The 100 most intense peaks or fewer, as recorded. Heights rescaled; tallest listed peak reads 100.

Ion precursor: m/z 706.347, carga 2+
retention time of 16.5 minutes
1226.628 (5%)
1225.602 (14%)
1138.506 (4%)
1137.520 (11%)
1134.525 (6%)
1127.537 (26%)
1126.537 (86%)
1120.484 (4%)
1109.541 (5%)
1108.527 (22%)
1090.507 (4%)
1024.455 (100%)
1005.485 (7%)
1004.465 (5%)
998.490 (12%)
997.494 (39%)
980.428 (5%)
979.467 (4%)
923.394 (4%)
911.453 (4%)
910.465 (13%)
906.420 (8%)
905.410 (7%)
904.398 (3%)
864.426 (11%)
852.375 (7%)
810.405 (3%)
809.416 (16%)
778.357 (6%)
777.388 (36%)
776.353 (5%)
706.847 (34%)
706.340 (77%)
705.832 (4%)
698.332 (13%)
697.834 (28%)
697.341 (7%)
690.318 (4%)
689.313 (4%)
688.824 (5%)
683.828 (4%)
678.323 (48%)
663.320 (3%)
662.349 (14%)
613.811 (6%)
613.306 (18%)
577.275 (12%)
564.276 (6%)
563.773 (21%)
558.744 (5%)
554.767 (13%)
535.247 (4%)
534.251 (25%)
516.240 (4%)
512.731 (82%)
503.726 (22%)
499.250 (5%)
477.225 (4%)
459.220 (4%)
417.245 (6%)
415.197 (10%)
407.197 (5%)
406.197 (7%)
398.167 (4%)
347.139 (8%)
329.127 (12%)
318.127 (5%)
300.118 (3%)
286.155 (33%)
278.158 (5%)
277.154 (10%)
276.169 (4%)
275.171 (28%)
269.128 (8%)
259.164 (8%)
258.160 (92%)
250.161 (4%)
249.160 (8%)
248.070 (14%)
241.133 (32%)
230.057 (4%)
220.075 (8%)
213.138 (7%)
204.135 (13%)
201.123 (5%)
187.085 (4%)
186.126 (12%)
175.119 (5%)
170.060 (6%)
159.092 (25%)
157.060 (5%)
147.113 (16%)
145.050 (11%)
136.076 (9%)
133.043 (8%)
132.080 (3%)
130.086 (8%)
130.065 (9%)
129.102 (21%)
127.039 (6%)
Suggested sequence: WVESTFKGSDAGK
Estimated confidence: near certain
Modifications: none
Elemental formula: C63H94N16O21
Calculated mass: 1410.6779 Da
Bond coverage: 10 of 12
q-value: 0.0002
Precursor neutral mass: 1410.679 Da
Stretches of unproven order: G8-D10
Labelled peaks:
ion	m/z
y1	147.113
y2	204.135
y3	275.171
y6	534.251
y7	662.349
y8	809.416
y9	910.465
y10	997.494
y10 2+	499.250
y11	1126.537
y11 2+	563.773
y12	1225.602
y12 2+	613.306
b2	286.155
b3	415.197
b10	1137.520
y1-H2O	129.102
y1-NH3	130.086
y5-H2O	459.220
y6-H2O	516.240
y11-H2O	1108.527
y11-H2O 2+	554.767
b10-NH3	1120.484
a2	258.160
p-H2O 2+	697.341
p-NH3 2+	697.834
internal FK	276.169
internal EST-H2O	300.118
internal EST	318.127
Imm-W	159.092
a2 M+1	259.164
y11 2+ M+1	564.276
y12 2+ M+1	613.811
p-NH3 2+ M+1	698.332
y10 M+1	998.490
y11 M+1	1127.537

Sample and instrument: Proteins were digested with trypsin. MS/MS fragmentation: HCD.